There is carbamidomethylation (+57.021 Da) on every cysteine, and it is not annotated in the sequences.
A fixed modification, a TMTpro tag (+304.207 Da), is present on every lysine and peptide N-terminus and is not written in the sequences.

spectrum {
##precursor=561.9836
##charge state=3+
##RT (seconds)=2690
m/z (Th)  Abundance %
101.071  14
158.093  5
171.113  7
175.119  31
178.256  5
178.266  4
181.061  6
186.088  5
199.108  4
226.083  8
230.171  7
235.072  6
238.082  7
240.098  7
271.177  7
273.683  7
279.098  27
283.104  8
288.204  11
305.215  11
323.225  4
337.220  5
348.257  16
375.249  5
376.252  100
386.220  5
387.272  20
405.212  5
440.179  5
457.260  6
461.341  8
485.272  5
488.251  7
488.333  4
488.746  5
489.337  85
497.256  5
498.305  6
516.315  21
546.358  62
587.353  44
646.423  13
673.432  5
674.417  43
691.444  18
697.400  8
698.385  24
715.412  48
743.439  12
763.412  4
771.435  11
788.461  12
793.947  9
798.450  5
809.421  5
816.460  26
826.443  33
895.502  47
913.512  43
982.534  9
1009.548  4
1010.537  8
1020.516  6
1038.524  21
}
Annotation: 175.119 (y1), 288.204 (y2), 387.272 (y3), 516.315 (y4), 587.353 (y5), 715.412 (y6), 816.460 (y7), 913.512 (y8), 457.260 (y8 2+), 1010.537 (y9), 376.252 (b1), 489.337 (b2), 546.358 (b3), 674.417 (b4), 771.435 (b5), 158.093 (y1-NH3), 271.177 (y2-NH3), 498.305 (y4-H2O), 697.400 (y6-H2O), 698.385 (y6-NH3), 798.450 (y7-H2O), 895.502 (y8-H2O), 497.256 (y9-NH3 2+), 348.257 (a1), 461.341 (a2), 646.423 (a4), 743.439 (a5), 171.113 (int LG), 186.088 (int GQ), 199.108 (int PT), 226.083 (int QN(-17.03)), 283.104 (int GQN(-17.03)), 101.071 (immonium Q), 305.215 (tag ion)
Hits:
  ALGQN(-17.03)PTQAEVLR (good, 90%)
Mods: ammonia loss on N5; Calculated monoisotopic mass: 1682.9276 Da; Error: +0.8 ppm; Intensity explained: 75%; Backbone bonds with an ion: 12 of 12; Neutral mass: 1682.929 Da

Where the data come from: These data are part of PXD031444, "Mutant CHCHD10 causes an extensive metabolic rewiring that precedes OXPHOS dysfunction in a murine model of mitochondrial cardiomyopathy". The sample was prepared from Mus musculus. Sample conditions: material: heart. Enzymatic digestion was performed using trypsin. Instrument: Orbitrap Fusion Lumos (fragmentation by HCD).